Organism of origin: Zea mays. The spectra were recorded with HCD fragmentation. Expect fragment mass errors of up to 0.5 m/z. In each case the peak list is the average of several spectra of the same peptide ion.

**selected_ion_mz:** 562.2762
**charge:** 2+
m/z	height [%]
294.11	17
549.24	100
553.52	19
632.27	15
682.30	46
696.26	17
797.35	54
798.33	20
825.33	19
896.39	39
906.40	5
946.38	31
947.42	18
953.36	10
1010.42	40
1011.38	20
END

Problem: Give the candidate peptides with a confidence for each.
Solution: {"LGEGAM[Oxidation]PASFK": "99%"}

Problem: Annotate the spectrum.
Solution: 294.11 is y2, 549.24 is y5, 696.26 is y6, 953.36 is y9, 1010.42 is y10, 553.52 is prec-H2O^2+, 1011.38 is y10 13C

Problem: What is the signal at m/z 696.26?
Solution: The m/z 696.26 peak is y6, meaning the last 6 residues (MPASFK), charge 1+.

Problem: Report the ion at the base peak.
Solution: That's y5 at m/z 549.24, in other words the last 5 residues (PASFK), charge 1+.

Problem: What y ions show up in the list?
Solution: y2, y5, y6, y9 and y10.